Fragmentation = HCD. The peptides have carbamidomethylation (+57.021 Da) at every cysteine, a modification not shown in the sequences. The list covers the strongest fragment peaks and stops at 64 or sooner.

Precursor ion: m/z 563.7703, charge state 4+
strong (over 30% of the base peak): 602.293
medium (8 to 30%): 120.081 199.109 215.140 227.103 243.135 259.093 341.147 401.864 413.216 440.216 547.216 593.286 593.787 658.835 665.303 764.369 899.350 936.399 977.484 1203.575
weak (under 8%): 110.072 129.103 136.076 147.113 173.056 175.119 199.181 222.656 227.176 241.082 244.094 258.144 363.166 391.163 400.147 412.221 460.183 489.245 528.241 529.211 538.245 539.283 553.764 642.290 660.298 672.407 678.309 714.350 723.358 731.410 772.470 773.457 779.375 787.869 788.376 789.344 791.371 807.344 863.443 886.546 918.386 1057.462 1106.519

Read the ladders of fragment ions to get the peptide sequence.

A precursor at m/z 563.7703 with charge 4+ means a neutral mass of 2251.052 Da.

Start at 19.018 (water plus a proton) and follow the y series from the C-terminus:
y1 147.113: +128.095 = K
y3 413.216: +266.103 = a gap that fits E + H (order open)
y4 528.241: +115.025 = D
y5 665.303: +137.062 = H
y6 764.369: +99.066 = V
y7 863.443: +99.074 = V
y8 977.484: +114.041 = N
y9 1106.519: +129.035 = E
y10 1203.575: +97.056 = P
Intact peptide (MH+) less the final y ion: 1048.48 = a stretch of undetermined residues

b ions read from the N-terminal end; the starting point is a proton (1.007):
b2 173.056: +172.049 = a gap that fits D + G (order open)
b3 244.094: +71.038 = A
b4 391.163: +147.069 = F
b? 678.309: +287.146 = a gap that fits M + R, or T + W (order open)
b? 807.344: +129.035 = E
b? 936.399: +129.055 = E

b 936.399 plus y 1203.575 differs from the neutral mass plus two protons by 113.09 = L/I

Result: <172.049>AF<287.146>EELPENVVHD<266.103>K, incomplete where a mass is shown. L stands for leucine or isoleucine, which have the same mass.

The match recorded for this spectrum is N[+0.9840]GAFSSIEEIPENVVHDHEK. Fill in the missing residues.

- N[+0.9840]G: calculated 172.048, observed 172.049
- SSI: calculated 287.148, observed 287.146
- HE: calculated 266.102, observed 266.103
Calculated mass 2251.039 Da; observed 2251.052 Da.

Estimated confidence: very high
Annotated peaks: y1 +K = 147.113, y3 +HE = 413.216, y4 +D = 528.241, y5 +H = 665.303, y6 +V = 764.369, y7 +V = 863.443, y8 +N = 977.484, y8++ = 489.245, y9 +E = 1106.519, y9++ = 553.764, y10 +P = 1203.575, y10++ = 602.293, y10+++ = 401.864, y11++ +I = 658.835, y12++ +E = 723.358, y13++ +E = 787.869, b2 +N[+0.9840]G = 173.056, b3 +A = 244.094, b4 +F = 391.163, b7 +SSI = 678.309, b8 +E = 807.344, b9 +E = 936.399, y1-H2O = 129.103, y2-H2O = 258.144, y10-H2O++ = 593.286, y10-NH3++ = 593.787, y12-H2O++ = 714.350, y13-NH3++ = 779.375, b5-H2O = 460.183, b6-H2O = 547.216, b7-H2O = 660.298, b8-H2O = 789.344, b9-H2O = 918.386, a4 = 363.166, int(PE-CO) = 199.109, int(IE-CO) = 215.140, int(PE) = 227.103, int(EE-H2O) = 241.082, int(IE) = 243.135, int(EE) = 259.093, int(PEN) = 341.147, int(PENV) = 440.216, int(PENVV) = 539.283, immonium H = 110.072, immonium F = 120.081, y13++ isotope = 788.376